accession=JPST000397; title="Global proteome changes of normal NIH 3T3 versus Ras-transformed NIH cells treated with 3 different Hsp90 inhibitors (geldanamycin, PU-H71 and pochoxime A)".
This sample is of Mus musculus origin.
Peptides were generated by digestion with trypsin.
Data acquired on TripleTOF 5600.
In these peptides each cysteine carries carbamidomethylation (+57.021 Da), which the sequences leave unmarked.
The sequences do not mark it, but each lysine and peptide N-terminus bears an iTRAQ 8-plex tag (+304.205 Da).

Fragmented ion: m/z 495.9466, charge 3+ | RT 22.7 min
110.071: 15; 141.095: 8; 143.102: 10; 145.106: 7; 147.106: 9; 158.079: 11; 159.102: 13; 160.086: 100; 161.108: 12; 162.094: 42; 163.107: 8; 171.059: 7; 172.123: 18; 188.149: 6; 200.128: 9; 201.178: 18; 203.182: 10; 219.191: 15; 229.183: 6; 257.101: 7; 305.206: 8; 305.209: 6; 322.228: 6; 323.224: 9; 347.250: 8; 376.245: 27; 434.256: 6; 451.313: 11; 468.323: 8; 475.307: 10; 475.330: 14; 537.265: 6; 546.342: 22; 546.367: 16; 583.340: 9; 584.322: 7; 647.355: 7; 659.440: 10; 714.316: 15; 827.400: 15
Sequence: AVAILCNHQR
Conf.: 0.90
Modified residues: only the fixed ones | Monoisotopic mass: 1484.8189 Da | Error: -0.6 ppm | Intensity explained: 16% | Backbone bonds with an ion: 3 of 9 | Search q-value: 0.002 | Taxon: Mus musculus
Peaks accounted for: {"376.245": "b1", "110.071": "H immonium", "714.316": "y5", "827.400": "y6", "659.440": "b4", "647.355": "b9-H2O++"}